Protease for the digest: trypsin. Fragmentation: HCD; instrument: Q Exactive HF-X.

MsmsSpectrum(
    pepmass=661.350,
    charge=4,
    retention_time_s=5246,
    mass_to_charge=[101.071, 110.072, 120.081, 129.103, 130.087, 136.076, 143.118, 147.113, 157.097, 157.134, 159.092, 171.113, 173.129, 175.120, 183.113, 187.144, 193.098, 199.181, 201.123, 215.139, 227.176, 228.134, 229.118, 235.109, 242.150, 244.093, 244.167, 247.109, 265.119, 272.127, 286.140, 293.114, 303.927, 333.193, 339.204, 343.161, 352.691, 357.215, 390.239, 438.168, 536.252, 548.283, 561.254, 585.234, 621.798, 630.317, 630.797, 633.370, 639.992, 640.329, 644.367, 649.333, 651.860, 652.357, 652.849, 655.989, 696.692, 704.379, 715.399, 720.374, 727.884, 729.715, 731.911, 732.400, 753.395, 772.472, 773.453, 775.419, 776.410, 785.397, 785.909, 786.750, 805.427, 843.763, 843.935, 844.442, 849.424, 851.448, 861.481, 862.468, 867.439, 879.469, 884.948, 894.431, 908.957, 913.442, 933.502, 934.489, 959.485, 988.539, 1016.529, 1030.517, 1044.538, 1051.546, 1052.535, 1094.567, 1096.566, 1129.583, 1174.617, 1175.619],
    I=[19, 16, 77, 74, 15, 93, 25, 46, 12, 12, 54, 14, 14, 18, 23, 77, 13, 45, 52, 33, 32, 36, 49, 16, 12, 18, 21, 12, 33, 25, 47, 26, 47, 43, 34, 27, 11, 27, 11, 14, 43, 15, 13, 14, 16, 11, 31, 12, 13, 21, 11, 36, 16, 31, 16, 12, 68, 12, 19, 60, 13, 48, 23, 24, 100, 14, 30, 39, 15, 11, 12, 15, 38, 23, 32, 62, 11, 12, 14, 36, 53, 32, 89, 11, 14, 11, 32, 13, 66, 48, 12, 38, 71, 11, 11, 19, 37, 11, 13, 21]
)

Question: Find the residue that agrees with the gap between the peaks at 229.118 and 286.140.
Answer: The two peaks differ by 57.022; this matches glycine (G), residue mass 57.021.

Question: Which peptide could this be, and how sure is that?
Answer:
1. IDGVAVGLC[Carbamidomethyl]AHSPYLRPFTLHYR: almost certain, 99%

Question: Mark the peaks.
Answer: 110.072 H immonium | 120.081 F immonium | 136.076 Y immonium | 175.120 y1 | 201.123 a2 | 228.134 internal GVA | 229.118 b2 | 272.127 internal DGV | 286.140 b3 | 343.161 internal DGVA | 630.317 b13-H2O(2+) | 639.992 y15(3+) | 640.329 y15(3+) iso1 | 696.692 y17(3+) | 729.715 y18(3+) | 731.911 y11(2+) | 753.395 y19(3+) | 775.419 y12(2+) | 805.427 y21(3+) | 843.763 y22(3+) | 867.439 b9-H2O | 879.469 y14(2+) | 933.502 y7 | 959.485 y15(2+) | 1044.538 y17(2+) | 1129.583 y19(2+)
Another precursor seems to contribute: LLYAFAEATVPK [z=2] - 147.113 y1 | 227.176 b2 | 244.167 y2 | 390.239 b3 | 644.367 y6 | 715.399 y7 | 862.468 y8 | 1096.566 y10